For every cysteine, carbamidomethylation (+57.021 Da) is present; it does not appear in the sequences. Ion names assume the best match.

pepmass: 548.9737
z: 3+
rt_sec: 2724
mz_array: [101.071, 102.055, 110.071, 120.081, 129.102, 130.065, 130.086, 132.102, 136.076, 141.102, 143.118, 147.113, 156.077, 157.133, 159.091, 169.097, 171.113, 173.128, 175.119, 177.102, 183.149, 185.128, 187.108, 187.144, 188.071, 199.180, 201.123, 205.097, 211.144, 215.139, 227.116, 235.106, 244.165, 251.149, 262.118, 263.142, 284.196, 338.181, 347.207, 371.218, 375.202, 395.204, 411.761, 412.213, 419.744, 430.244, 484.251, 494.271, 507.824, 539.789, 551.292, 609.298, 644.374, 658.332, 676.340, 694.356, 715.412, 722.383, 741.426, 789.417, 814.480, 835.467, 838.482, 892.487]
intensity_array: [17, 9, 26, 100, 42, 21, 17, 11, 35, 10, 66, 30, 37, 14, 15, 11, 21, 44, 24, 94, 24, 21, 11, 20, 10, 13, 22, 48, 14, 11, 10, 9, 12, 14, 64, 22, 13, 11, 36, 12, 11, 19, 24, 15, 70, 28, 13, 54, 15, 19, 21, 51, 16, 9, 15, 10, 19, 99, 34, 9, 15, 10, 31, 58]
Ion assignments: 147.11 [y1 +K]; 430.24 [y3 +PW]; 644.37 [y5 +TL]; 741.43 [y6 +P]; 371.22 [y6^2]; 838.48 [y7 +P]; 419.74 [y7^2]; 169.10 [b2 +AP]; 694.36 [b7]; 129.10 [y1-H2O]; 130.09 [y1-NH3]; 676.34 [b7-H2O]; 789.42 [b8-H2O]; 141.10 [a2]; 110.07 [immonium H]; 159.09 [immonium W]
Hits: {"APHLSSTLPPTLPWK": "99%"}
Modified residues: none
Formula: C78H121N19O20
Theoretical neutral mass: 1643.9035 Da
Mass error: -2.6 ppm
Bonds covered: 7 of 14
Further peaks fit a co-eluting peptide: GFGILDVGYR (2+, m/z 548.79): 175.12 [y1]; 205.10 [b2]; 262.12 [b3]; 338.18 [y2]; 375.20 [b4]; 395.20 [y3]; 494.27 [y4]; 609.30 [y5]; 722.38 [y6]; 835.47 [y7]; 892.49 [y8]

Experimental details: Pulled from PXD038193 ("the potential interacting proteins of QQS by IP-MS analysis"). Organism of origin: Arabidopsis thaliana. Sample details: material: anthers; time: flower stage 12-15; genotype: QQS overexpression (35S:QQS-Flag); extract: anti-FLAG immunoprecipitation. Protease: trypsin. Instrument used: LTQ. Fragmentation used: HCD.